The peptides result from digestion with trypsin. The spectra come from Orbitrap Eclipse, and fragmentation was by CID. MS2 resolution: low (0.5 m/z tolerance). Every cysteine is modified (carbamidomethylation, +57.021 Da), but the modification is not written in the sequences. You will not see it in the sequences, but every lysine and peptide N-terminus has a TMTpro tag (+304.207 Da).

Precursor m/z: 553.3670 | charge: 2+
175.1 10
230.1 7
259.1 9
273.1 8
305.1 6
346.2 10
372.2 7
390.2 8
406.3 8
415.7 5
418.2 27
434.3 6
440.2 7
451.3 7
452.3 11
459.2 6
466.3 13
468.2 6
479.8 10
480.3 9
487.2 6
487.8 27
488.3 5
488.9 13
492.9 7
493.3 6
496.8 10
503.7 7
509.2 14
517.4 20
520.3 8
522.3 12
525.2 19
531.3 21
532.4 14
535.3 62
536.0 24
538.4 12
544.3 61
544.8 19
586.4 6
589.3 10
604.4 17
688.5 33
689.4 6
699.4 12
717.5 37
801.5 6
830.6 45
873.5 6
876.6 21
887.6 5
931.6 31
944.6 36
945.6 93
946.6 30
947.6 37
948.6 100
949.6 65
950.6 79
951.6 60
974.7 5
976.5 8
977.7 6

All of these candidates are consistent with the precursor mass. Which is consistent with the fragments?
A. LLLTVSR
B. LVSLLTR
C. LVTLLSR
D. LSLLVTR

Result: B, LVSLLTR.

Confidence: confident, 99%
What each peak is: 175.1 [y1], 259.1 [y2-NH3], 372.2 [y3-NH3], 418.2 [b1], 517.4 [b2], 544.3 [precursor-H2O^2], 586.4 [b3-H2O], 589.3 [y5], 604.4 [b3], 688.5 [y6], 689.4 [y6 iso1], 699.4 [b4-H2O], 717.5 [b4], 830.6 [b5], 931.6 [b6]